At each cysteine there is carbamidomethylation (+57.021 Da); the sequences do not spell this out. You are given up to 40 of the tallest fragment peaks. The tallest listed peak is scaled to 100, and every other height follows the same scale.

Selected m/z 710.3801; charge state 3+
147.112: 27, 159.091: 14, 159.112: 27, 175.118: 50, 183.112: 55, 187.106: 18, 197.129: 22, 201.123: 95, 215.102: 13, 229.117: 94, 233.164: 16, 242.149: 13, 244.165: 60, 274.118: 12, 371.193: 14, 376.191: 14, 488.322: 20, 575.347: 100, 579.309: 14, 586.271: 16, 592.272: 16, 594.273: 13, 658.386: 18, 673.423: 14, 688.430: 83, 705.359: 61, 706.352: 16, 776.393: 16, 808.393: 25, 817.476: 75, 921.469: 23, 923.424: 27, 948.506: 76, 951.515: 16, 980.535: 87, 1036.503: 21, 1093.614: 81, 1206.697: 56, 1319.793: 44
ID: LDTGGDNHLLLYELSSIIR
Est. probability: 99%
Chemical formula: C94H153N25O31; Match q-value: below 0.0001; Neutral mass: 2128.118 Da
What each peak is: 575.347 = y5; 201.123 = a2; 229.117 = b2; 980.535 = y8; 688.430 = y6; 1093.614 = y9; 817.476 = y7; 1206.697 = y10; 175.118 = y1; 1319.793 = y11; 923.424 = b9; 921.469 = b17++; 1036.503 = b10; 488.322 = y4

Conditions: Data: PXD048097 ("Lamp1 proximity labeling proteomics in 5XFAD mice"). The sample was prepared from Mus musculus. Digestion of the proteins employed trypsin. The instrument was Q Exactive, and the fragmentation method was HCD.